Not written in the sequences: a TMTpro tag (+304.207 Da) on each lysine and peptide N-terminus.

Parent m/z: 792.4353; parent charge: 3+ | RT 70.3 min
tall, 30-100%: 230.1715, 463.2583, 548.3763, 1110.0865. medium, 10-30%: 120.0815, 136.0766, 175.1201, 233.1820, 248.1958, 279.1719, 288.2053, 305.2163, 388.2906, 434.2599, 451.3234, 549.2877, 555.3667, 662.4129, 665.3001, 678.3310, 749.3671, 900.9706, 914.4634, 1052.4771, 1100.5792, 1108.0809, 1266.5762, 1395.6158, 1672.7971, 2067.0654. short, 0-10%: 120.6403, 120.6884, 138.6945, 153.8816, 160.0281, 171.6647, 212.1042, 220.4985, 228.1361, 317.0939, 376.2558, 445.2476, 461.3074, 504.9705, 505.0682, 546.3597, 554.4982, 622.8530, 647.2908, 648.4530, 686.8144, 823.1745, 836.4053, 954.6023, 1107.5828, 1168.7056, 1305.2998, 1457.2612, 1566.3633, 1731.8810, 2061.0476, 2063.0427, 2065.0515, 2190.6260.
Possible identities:
#1 EDEASTDVDEKPK - confident
Calculated monoisotopic mass: 2374.2685 Da; Error: +6.5 ppm; Matched intensity: 37%; Bonds covered: 10 of 12; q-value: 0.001; Measured neutral mass: 2374.284 Da; Order taken from the database: T6-D7, V8-D9
Assignments: 305.2163 (intact tag), 434.2599 (b1), 451.3234 (y1), 546.3597 (y4-H2O++), 548.3763 (y2), 549.2877 (b2), 555.3667 (y4++), 662.4129 (y6++), 678.3310 (b3), 749.3671 (b4), 836.4053 (b5), 914.4634 (b11++), 1052.4771 (b7), 1266.5762 (b9), 1395.6158 (b10)

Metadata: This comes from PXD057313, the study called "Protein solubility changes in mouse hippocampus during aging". The sample derives from Mus musculus. Sample details: run type: fraction series; material: hippocampus; fraction: 20. Enzyme used for proteolysis: trypsin. MS/MS on Orbitrap Exploris 480, fragmentation by HCD.